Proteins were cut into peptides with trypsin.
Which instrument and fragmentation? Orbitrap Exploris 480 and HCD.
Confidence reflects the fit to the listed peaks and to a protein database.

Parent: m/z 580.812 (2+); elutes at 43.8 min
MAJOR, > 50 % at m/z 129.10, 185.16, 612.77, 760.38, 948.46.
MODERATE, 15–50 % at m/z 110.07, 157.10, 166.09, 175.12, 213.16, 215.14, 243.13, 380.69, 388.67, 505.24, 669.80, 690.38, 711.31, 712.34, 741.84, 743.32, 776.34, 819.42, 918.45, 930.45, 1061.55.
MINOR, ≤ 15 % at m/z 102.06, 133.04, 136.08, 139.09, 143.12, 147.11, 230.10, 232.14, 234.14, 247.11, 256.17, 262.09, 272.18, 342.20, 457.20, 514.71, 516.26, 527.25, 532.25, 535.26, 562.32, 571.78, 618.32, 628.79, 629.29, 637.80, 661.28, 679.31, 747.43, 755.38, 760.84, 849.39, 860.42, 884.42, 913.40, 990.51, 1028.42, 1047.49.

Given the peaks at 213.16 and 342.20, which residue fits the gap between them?
The interval measures 129.04 and matches glutamate (E), residue mass 129.04.

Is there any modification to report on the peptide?
No, there is none to report.

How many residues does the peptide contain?
11 residues.

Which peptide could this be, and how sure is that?
VLEEGANTLSK
How sure: 99%

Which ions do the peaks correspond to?
a2 185.16, y9 948.46, y1-H2O 129.10, b2 213.16, y8 819.42, y7 690.38, y10 1061.55, y9-H2O 930.45, y1 147.11, y2 234.14, y5 562.32, imm(E) 102.06, b3 342.20
Likely also present: GVVM[+15.9949]NPVDHPM[+15.9949]GGGEGR/3 at m/z 580.93, with b2 157.10, y1 175.12, y2 232.14, b3 256.17, y6 532.25, y8 776.34, y9 913.40, y10 1028.42